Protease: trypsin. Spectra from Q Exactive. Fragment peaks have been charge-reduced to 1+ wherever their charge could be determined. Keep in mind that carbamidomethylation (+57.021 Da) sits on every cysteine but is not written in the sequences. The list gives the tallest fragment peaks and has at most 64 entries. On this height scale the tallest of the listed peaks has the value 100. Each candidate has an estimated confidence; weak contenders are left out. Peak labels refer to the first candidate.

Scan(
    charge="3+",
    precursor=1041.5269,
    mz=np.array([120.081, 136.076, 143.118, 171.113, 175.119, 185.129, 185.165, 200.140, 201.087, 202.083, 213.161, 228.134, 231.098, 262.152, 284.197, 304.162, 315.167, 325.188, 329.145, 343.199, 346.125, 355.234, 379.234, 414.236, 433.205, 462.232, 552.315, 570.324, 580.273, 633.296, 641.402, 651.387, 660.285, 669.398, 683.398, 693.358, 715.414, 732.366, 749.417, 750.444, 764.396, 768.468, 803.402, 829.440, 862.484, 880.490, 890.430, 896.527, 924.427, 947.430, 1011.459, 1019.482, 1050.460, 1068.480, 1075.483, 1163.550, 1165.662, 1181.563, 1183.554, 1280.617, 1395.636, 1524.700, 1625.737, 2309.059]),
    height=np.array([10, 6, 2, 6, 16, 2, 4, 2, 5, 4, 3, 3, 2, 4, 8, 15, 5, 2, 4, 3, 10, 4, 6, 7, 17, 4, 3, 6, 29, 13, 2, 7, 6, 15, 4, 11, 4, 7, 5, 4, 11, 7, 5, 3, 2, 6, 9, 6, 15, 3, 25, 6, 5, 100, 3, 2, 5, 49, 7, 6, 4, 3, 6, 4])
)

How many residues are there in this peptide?
It contains 30 residues.

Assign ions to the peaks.
175.119 -> y1, 304.162 -> y2, 433.205 -> y3, 580.273 -> y4, 693.358 -> y5, 764.396 -> y6, 924.427 -> y7, 1011.459 -> y8, 1068.480 -> y9, 1181.563 -> y10, 1524.700 -> y13, 1625.737 -> y14, 171.113 -> b2, 284.197 -> b3, 355.234 -> b4, 570.324 -> b7, 669.398 -> b8, 768.468 -> b9, 896.527 -> b10, 1050.460 -> y9-H2O, 1163.550 -> y10-H2O, 552.315 -> b7-H2O, 651.387 -> b8-H2O, 1165.662 -> b13-H2O, 143.118 -> a2, 641.402 -> a8, 185.129 -> internal AL, 185.165 -> internal VL-CO, 200.140 -> internal VQ-CO, 202.083 -> internal SN, 213.161 -> internal VL, 228.134 -> internal VQ, 231.098 -> internal TE, 315.167 -> internal VQS, 343.199 -> internal LATG, 346.125 -> internal TED, 414.236 -> internal VVQS, 120.081 -> immonium F

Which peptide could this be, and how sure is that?
VALATGGVVQSTVSNITEDVLGSCALFEER
Confidence: 0.99